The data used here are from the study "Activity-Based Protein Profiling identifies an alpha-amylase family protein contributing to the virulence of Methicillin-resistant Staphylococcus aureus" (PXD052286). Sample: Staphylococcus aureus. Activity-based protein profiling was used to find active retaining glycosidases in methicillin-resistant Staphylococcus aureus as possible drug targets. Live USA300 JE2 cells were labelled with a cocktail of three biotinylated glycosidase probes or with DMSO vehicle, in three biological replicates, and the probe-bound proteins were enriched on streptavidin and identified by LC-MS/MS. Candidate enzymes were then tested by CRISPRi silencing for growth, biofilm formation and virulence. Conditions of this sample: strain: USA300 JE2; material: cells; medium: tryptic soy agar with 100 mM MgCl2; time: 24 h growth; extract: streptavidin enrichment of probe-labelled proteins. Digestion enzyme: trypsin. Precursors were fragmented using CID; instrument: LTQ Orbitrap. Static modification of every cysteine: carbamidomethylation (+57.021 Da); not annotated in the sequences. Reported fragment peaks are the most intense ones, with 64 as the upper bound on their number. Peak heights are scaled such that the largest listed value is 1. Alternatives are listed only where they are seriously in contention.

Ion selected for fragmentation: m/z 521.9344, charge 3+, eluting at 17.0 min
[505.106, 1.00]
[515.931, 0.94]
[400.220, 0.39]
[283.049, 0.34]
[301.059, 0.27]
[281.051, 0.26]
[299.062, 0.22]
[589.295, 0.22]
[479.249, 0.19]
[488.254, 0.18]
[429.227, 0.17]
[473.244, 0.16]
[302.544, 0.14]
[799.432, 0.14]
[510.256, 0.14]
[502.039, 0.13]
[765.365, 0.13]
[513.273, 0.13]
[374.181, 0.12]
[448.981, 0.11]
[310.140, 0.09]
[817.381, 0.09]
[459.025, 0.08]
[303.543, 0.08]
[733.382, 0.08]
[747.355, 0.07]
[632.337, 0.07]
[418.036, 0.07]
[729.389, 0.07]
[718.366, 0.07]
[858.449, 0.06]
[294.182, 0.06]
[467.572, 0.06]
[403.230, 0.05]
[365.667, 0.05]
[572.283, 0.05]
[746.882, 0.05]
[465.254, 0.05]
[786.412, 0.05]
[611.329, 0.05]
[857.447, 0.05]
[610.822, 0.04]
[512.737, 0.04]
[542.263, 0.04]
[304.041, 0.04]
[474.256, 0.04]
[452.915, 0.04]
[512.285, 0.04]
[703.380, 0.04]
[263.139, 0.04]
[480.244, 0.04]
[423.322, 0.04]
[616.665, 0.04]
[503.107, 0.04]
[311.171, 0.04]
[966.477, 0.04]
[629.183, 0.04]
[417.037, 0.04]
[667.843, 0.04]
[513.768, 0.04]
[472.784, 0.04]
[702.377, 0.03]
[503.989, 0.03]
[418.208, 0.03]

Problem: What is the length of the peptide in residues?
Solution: It contains 16 residues.

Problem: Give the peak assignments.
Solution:
- 374.181: b9-H2O++
- 400.220: y7++
- 403.230: y3
- 479.249: b11-H2O++
- 488.254: b11++
- 515.931: precursor-H2O+++
- 572.283: b13-H2O++
- 589.295: y5
- 610.822: y12++
- 611.329: y12++ M+1
- 667.843: y13++
- 702.377: y6
- 718.366: y14++
- 746.882: y15++
- 747.355: b9-H2O
- 765.365: b9
- 799.432: y7

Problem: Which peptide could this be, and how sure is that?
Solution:
#1 AGTNGVHGAPLGEVER (99%)

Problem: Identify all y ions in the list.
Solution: y3, y5, y6, y7, y12, y13, y14 and y15.

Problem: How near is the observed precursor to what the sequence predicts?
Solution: Calculation gives m/z 521.9340, hence an error of +0.8 ppm.

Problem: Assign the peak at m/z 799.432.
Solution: The peak at m/z 799.432 is assigned to y7, which represents the last 7 residues (PLGEVER), charge 1+.